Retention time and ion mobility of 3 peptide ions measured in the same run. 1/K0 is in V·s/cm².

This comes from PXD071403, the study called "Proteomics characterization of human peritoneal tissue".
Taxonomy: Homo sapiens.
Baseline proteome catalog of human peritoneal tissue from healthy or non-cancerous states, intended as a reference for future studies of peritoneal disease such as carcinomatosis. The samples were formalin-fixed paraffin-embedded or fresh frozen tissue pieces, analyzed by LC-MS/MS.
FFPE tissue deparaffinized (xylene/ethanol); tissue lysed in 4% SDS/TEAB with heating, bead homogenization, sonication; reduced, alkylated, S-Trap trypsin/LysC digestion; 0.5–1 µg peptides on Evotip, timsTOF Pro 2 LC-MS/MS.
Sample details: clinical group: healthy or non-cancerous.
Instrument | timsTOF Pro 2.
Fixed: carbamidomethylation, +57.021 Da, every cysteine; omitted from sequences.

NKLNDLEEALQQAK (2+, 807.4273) RT 54.2 min; 1/K0 = 1.076
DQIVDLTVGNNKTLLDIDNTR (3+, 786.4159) RT 63.8 min; 1/K0 = 0.961
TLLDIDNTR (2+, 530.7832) RT 37.6 min; 1/K0 = 0.900